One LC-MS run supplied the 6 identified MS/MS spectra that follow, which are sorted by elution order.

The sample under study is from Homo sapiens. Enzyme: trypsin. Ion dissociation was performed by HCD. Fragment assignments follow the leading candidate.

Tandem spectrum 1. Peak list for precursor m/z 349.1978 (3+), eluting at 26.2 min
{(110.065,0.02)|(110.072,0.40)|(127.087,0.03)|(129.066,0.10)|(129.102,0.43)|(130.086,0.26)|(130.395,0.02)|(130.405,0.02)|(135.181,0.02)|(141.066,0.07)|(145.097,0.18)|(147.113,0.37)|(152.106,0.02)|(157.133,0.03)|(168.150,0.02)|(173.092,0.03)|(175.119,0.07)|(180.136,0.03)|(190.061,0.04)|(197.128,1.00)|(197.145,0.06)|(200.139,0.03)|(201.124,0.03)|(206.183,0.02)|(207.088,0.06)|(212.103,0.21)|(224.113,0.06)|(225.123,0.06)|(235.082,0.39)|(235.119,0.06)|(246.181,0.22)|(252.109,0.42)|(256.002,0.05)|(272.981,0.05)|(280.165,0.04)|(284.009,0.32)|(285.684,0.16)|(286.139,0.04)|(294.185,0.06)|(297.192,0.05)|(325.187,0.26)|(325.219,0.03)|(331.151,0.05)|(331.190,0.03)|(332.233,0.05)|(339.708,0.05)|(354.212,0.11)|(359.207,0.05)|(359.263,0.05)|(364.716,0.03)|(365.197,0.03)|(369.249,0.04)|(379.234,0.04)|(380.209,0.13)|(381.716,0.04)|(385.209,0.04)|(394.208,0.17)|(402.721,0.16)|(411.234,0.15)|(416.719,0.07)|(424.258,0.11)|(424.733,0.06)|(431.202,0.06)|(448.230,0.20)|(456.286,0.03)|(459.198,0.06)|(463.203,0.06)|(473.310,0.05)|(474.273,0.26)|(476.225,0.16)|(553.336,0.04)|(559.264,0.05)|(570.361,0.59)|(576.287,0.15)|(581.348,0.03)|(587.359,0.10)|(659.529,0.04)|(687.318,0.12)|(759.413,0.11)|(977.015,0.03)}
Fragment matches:
147.11,y1
359.26,y3
180.14,y3++
473.31,y4
570.36,y5
285.68,y5++
354.21,y6++
411.23,y7++
225.12,b2
476.23,b4
687.32,b6
129.10,y1-H2O
130.09,y1-NH3
456.29,y4-NH3
553.34,y5-NH3
402.72,y7-NH3++
459.20,b4-NH3
197.13,a2
448.23,a4
212.10,internal PN
224.11,internal NH-CO
235.12,internal HP
252.11,internal NH
424.26,internal PNVI
463.20,internal NHPN
110.07,immonium H
Best candidate: (-17.03)-QLNHPNVIK, confident

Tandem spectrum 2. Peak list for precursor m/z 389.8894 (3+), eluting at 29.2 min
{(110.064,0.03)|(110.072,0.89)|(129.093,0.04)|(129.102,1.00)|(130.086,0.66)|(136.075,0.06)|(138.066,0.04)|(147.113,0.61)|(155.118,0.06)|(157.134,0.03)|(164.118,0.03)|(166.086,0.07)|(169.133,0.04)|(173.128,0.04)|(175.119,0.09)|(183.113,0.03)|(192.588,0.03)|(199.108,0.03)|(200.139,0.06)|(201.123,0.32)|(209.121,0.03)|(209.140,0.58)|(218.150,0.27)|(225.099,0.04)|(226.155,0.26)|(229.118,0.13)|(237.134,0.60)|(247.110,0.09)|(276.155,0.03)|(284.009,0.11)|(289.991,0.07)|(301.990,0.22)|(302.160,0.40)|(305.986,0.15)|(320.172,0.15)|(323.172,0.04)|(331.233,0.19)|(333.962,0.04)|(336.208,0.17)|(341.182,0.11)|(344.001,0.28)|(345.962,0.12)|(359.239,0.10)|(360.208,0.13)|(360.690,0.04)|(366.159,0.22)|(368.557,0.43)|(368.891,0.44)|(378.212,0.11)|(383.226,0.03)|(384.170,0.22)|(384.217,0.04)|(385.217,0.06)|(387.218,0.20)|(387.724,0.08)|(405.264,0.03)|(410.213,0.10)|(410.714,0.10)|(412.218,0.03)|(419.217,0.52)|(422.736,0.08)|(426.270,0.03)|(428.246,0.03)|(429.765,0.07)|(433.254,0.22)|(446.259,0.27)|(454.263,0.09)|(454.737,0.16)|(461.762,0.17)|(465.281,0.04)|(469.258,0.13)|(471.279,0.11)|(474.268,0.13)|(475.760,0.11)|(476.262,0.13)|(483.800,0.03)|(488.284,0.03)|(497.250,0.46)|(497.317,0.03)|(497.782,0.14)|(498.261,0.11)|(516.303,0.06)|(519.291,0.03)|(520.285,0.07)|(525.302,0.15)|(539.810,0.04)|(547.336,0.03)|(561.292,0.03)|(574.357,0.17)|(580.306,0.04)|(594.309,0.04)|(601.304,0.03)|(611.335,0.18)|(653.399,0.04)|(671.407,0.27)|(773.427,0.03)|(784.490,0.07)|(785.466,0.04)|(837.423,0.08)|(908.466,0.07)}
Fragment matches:
147.11,y1
218.15,y2
331.23,y3
446.26,y4
574.36,y5
671.41,y6
336.21,y6++
784.49,y7
237.13,b2
384.17,b3
192.59,b3++
497.25,b4
594.31,b5
837.42,b7
419.22,b7++
475.76,b8++
129.10,y1-H2O
130.09,y1-NH3
200.14,y2-H2O
201.12,y2-NH3
428.25,y4-H2O
653.40,y6-H2O
110.06,b2-H2O++
320.17,b3-CH4SO
366.16,b3-H2O
433.25,b4-CH4SO
773.43,b7-CH4SO
410.21,b7-H2O++
209.14,a2
469.26,a4
368.56,p-CH4SO+++
384.22,p-NH3+++
226.16,internal PK
229.12,internal DI
247.11,internal VM(+15.99)
341.18,internal PKD
454.26,internal LPKD
525.30,internal PKDIA
110.07,immonium H
368.89,p-CH4SO+++ isotope
410.71,b7-H2O++ isotope
476.26,b8++ isotope
Best candidate: HVM(+15.99)LPKDIAK, confident

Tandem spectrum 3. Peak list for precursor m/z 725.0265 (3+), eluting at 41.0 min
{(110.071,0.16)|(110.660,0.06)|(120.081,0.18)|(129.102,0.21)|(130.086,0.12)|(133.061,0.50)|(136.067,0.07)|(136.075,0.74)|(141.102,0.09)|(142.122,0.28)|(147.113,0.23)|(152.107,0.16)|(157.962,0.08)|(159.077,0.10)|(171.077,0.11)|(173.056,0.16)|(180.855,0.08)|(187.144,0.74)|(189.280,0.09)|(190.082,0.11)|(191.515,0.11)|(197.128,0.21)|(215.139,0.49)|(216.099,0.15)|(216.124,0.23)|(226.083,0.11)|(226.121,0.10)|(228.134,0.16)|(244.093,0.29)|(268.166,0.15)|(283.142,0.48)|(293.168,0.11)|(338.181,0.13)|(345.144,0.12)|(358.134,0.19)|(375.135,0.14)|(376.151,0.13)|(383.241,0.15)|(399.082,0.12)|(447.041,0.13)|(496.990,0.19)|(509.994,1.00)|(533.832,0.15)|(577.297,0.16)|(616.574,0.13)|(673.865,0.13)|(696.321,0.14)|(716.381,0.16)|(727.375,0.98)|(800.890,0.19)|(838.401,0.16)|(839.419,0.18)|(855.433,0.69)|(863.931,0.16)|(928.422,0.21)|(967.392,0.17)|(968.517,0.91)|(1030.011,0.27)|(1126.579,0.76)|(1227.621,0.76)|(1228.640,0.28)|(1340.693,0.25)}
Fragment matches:
147.11,y1
383.24,y3
727.38,y6
855.43,y7
968.52,y8
1126.58,y10
1227.62,y11
800.89,y14++
1030.01,y18++
215.14,b2
129.10,y1-H2O
130.09,y1-NH3
838.40,y7-NH3
197.13,b2-H2O
928.42,b8-NH3
187.14,a2
159.08,internal SA
216.10,internal TN
226.08,internal NE-H2O
244.09,internal NE
358.13,internal NEN
375.14,internal ENM
110.07,immonium H
Best candidate: LTNENMEITSALQSEQHVK selected as M+1, fairly confident

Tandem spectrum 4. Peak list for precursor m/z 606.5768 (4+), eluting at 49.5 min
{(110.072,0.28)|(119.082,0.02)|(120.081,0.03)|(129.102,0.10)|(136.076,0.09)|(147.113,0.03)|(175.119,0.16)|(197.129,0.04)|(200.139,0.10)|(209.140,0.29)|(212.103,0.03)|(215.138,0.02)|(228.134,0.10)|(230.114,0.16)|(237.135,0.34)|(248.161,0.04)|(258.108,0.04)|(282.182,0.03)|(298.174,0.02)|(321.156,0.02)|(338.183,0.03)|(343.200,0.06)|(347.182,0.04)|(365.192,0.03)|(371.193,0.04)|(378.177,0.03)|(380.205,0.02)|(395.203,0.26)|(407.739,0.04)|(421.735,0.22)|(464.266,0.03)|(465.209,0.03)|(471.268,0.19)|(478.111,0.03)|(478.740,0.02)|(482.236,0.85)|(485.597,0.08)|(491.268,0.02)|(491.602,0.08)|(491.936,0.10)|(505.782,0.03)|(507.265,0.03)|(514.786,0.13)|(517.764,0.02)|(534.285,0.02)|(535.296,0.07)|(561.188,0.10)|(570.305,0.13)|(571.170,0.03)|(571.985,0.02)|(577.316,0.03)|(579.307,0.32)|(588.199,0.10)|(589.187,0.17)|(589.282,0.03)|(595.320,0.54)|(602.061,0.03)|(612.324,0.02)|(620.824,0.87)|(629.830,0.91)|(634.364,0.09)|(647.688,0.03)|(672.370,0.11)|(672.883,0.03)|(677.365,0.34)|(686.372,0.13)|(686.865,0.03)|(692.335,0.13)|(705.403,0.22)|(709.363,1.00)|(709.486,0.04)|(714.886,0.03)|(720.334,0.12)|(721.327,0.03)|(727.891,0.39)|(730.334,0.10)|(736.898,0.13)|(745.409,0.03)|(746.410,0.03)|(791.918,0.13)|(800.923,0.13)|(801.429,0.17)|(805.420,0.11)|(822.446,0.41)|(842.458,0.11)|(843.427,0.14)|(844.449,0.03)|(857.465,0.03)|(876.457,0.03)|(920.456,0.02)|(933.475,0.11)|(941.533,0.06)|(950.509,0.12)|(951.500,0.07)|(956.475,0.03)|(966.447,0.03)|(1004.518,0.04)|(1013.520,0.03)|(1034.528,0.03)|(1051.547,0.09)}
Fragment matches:
175.12,y1
338.18,y2
395.20,y3
482.24,y4
595.32,y5
709.36,y6
822.45,y7
950.51,y8
1051.55,y9
237.14,b2
365.19,b3
464.27,b4
535.30,b5
634.36,b6
705.40,b7
842.46,b8
421.74,b8++
941.53,b9
471.27,b9++
514.79,b10++
579.31,b11++
629.83,b12++
686.37,b13++
736.90,b14++
491.60,b14+++
800.92,b15++
534.29,b15+++
857.47,b16++
571.99,b16+++
647.69,b18+++
321.16,y2-NH3
378.18,y3-NH3
465.21,y4-NH3
577.32,y5-H2O
692.34,y6-NH3
805.42,y7-NH3
933.48,y8-NH3
1034.53,y9-NH3
517.76,y9-NH3++
347.18,b3-H2O
505.78,b10-H2O++
570.31,b11-H2O++
620.82,b12-H2O++
677.37,b13-H2O++
727.89,b14-H2O++
791.92,b15-H2O++
209.14,a2
602.06,p-NH3++++
197.13,internal TI-H2O
200.14,internal VQ-CO
212.10,internal TQ-H2O
215.14,internal TI
228.13,internal VQ
230.11,internal TQ
343.20,internal ITQ
110.07,immonium H
136.08,immonium Y
491.94,b14+++ isotope
801.43,b15++ isotope
Best candidate: HVQVAVAHVSETITQLNLSGYR selected as M+1, fairly confident

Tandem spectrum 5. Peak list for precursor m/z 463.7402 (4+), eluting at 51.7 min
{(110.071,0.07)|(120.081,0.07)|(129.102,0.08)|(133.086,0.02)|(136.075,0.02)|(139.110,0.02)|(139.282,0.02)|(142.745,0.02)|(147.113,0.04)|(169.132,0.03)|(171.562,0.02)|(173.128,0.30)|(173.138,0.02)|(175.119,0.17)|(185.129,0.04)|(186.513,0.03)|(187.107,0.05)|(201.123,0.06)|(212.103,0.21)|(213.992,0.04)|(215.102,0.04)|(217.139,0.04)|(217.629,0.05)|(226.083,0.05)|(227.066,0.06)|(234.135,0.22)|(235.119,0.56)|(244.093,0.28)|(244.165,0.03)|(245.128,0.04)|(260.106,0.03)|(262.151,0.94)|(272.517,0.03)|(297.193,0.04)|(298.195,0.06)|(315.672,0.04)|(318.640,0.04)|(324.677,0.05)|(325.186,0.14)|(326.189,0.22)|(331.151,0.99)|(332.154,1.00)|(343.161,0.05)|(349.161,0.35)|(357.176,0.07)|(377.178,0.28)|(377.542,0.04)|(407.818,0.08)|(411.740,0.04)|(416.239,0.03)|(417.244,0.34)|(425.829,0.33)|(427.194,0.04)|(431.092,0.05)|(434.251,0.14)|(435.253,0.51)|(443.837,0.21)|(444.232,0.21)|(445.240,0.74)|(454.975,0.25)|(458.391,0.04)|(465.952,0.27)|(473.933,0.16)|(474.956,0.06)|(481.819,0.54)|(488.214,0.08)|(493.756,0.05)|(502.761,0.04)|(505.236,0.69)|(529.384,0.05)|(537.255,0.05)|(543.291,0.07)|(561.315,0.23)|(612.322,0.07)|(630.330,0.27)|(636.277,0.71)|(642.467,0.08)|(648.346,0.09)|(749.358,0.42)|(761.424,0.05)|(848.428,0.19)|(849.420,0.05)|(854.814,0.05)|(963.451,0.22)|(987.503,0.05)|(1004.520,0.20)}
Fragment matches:
175.12,y1
262.15,y2
377.18,y3
505.24,y4
636.28,y5
318.64,y5++
749.36,y6
848.43,y7
963.45,y8
235.12,b2
349.16,b3
561.32,b5
648.35,b6
324.68,b6++
761.42,b7
1004.52,b9
502.76,b9++
488.21,y4-NH3
537.26,y9-H2O++
331.15,b3-H2O
444.23,b4-H2O
630.33,b6-H2O
315.67,b6-H2O++
493.76,b9-H2O++
543.29,b10-H2O++
173.13,internal SL-CO
187.11,internal VS
201.12,internal SL
212.10,internal PN
215.10,internal DV
244.09,internal QD
260.11,internal MQ
325.19,internal PNI
343.16,internal QDV
357.18,internal LQD
110.07,immonium H
Best candidate: HPNIVSLQDVLMQDSR, confident

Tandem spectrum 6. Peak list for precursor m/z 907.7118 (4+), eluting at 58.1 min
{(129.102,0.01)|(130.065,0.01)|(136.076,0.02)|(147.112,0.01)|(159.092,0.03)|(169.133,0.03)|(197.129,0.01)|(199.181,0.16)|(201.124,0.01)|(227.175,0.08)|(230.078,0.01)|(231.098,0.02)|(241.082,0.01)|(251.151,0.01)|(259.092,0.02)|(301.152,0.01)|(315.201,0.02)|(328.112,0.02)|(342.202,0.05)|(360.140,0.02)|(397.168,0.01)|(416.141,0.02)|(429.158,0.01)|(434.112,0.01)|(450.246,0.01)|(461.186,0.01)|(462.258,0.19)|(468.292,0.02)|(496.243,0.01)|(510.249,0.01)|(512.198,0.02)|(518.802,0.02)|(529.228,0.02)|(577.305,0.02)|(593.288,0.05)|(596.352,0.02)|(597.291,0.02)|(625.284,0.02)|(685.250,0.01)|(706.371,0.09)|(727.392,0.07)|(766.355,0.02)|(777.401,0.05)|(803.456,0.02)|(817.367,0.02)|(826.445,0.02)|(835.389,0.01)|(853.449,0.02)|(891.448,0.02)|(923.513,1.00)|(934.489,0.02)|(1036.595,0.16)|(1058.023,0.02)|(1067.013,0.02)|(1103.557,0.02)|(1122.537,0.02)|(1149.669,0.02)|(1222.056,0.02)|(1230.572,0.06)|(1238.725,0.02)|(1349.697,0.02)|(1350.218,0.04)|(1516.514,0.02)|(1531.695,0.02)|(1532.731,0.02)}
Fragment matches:
147.11,y1
468.29,y4
596.35,y5
727.39,y6
923.51,y8
462.26,y8++
1036.60,y9
518.80,y9++
1149.67,y10
1349.70,y23++
227.18,b2
342.20,b3
891.45,b15++
1067.01,b18++
129.10,y1-H2O
201.12,y2-NH3
496.24,b5-NH3
625.28,b6-NH3
1122.54,b19-H2O++
1230.57,b21-H2O++
199.18,a2
169.13,internal PV-CO
197.13,internal PV
230.08,internal DN
231.10,internal TE
241.08,internal EE-H2O
251.15,internal HL
259.09,internal EE
360.14,internal TEE
397.17,internal MQH
416.14,internal DNGE
450.25,internal QHLA
510.25,internal MQHL
577.31,internal PTLQH
593.29,internal PVMQH
706.37,internal PVMQHL
136.08,immonium Y
159.09,immonium W
Best candidate: ILDNGEWTPTLQHYLSYTEESLLPVMQHLAK selected as M+1, fairly confident